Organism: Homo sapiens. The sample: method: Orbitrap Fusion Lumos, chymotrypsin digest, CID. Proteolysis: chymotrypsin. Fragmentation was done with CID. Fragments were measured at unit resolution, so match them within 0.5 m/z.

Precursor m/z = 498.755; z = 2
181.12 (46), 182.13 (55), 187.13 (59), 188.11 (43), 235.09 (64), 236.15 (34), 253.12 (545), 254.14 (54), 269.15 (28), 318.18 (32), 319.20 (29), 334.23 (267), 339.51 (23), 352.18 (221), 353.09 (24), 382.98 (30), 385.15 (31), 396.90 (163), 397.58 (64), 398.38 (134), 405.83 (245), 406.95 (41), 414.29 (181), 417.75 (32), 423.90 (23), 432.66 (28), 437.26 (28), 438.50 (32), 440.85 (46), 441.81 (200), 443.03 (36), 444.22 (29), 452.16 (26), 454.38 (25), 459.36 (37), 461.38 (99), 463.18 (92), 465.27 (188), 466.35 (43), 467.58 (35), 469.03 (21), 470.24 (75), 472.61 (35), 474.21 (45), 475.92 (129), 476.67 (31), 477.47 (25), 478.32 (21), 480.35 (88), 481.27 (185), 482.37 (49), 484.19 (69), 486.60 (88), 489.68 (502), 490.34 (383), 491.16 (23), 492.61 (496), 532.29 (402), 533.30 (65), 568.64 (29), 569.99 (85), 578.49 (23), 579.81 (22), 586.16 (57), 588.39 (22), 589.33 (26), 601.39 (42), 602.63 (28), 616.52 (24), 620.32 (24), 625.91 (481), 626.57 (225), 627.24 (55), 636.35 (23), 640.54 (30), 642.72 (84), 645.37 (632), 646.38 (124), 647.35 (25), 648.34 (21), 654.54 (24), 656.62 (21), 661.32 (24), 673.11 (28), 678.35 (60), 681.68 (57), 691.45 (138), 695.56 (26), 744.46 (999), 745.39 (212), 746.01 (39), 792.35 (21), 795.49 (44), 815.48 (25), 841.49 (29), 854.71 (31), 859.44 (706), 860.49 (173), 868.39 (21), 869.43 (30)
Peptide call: HDVLGRNW
Confidence: high, 99%
Could also be: nothing close
Modifications: none; Matched intensity: 51%; Cleavages seen: 6 of 7; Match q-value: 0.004; Observed mass: 995.495 Da
Peaks accounted for: 319.20: y2 | 532.29: y4 | 645.37: y5 | 744.46: y6 | 859.44: y7 | 253.12: b2 | 352.18: b3 | 465.27: b4 | 678.35: b6 | 792.35: b7 | 396.90: b7(2+) | 187.13: y1-H2O | 841.49: y7-H2O | 235.09: b2-H2O | 334.23: b3-H2O | 661.32: b6-NH3 | 489.68: p-H2O(2+) | 353.09: b3 iso1 | 466.35: b4 iso1 | 533.30: y4 iso1 | 646.38: y5 iso1 | 745.39: y6 iso1 | 860.49: y7 iso1